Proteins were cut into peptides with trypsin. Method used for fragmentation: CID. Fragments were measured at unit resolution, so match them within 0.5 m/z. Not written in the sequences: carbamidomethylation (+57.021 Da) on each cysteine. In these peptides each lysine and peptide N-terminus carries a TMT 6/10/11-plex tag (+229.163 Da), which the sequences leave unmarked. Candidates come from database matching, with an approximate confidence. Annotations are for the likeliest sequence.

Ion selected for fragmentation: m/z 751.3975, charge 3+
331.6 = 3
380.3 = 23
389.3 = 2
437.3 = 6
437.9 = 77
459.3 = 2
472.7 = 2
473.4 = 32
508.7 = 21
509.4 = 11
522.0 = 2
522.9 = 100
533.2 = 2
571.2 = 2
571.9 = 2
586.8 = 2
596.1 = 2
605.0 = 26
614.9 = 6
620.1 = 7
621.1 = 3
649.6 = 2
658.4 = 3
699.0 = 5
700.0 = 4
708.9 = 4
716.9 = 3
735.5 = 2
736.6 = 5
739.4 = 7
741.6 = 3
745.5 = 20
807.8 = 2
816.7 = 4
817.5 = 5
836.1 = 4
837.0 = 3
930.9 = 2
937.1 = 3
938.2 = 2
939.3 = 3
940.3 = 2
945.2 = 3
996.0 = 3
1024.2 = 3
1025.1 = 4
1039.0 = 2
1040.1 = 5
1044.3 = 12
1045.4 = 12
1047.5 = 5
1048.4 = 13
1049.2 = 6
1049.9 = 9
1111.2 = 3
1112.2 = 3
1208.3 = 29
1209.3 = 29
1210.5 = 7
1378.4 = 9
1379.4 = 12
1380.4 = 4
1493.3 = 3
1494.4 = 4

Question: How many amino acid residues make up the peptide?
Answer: 18 amino acid residues.

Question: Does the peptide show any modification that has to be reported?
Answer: No, none.

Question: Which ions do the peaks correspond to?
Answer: 533.2 = y5, 620.1 = y6, 836.1 = y8, 937.1 = y9, 1024.2 = y10, 1111.2 = y11, 1208.3 = y12, 605.0 = y12^2+, 1378.4 = y14, 1493.3 = y15, 380.3 = b3^2+, 437.9 = b4^2+, 945.2 = b5, 473.4 = b5^2+, 1044.3 = b6, 522.9 = b6^2+, 571.2 = b7^2+, 658.4 = b9^2+, 708.9 = b10^2+, 816.7 = b12^2+, 939.3 = b15^2+, 996.0 = b16^2+, 745.5 = prec-H2O^3+, 621.1 = y6 iso1, 938.2 = y9 iso1, 1112.2 = y11 iso1

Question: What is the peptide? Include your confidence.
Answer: GKDDAVPSSTSESSALSR
How sure: 0.99
Other candidates: none

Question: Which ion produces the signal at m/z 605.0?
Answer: The identity of the m/z 605.0 peak is y12^2+: the last 12 residues (PSSTSESSALSR), charge 2+.

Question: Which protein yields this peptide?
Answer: Guanine nucleotide exchange factor DBS (Mcf2l, E9PXE2), residues 983 to 1000.

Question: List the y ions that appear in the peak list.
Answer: y5, y6, y8, y9, y10, y11, y12, y14 and y15.